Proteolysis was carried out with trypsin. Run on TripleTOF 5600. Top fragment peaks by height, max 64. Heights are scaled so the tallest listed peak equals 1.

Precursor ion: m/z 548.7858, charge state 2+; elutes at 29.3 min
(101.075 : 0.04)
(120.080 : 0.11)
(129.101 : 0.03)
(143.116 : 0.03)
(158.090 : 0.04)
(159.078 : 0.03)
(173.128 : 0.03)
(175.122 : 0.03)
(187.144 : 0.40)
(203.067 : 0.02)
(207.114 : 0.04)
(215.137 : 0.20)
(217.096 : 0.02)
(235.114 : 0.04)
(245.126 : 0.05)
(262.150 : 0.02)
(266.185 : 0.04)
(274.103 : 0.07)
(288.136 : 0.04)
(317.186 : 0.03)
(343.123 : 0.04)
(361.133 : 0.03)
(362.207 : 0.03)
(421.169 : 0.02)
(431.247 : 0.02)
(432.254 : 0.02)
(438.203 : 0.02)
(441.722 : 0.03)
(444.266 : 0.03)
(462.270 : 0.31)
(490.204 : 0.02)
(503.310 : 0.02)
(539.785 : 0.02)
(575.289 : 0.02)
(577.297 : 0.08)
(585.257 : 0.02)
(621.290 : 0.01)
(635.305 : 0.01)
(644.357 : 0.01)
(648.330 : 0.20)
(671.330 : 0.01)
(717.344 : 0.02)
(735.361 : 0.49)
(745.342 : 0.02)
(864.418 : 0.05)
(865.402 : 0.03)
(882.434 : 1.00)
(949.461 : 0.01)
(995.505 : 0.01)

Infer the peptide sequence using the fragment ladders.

Neutral precursor mass: 1095.557 Da, from m/z 548.7858 at charge 2+.

The y ions, taken from the C-terminus, build up from water plus a proton (19.018):
y1 175.122: +156.104 = R
y2 262.150: +87.028 = S
y4 462.270: +200.120 = tentatively L/I + S, or T + V, order unknown
y5 577.297: +115.027 = D
y6 648.330: +71.033 = A
y7 735.361: +87.031 = S
y8 882.434: +147.073 = F
y9 995.505: +113.071 = L/I
Last y ion to whole peptide (MH+): 101.06 = T

The b series is read from the N-terminus and starts from a proton (1.007):
b2 215.137: +214.130 = tentatively L/I + T, order unknown
b3 362.207: +147.070 = F
b? 635.305: +273.098 = tentatively C(+57.02) + L/I, or S + W, order unknown

Partial sequence: TLFSAD(200.120 Da)SR. Each L may be isoleucine.

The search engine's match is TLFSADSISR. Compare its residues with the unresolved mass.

- SI: calculated 200.116, observed 200.120
Peptide mass: 1095.556 Da (calculated).

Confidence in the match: 99%
Ions assigned: 120.080 (immonium F), 158.090 (y1-NH3), 159.078 (SA internal), 175.122 (y1), 187.144 (a2), 203.067 (DS internal), 215.137 (b2), 245.126 (y2-NH3), 262.150 (y2), 274.103 (SAD internal), 361.133 (SADS internal), 362.207 (b3), 421.169 (FSAD internal), 441.722 (y8(2+)), 462.270 (y4), 539.785 (p-H2O(2+)), 577.297 (y5), 635.305 (b6), 648.330 (y6), 717.344 (y7-H2O), 735.361 (y7), 864.418 (y8-H2O), 865.402 (y8-NH3), 882.434 (y8), 995.505 (y9)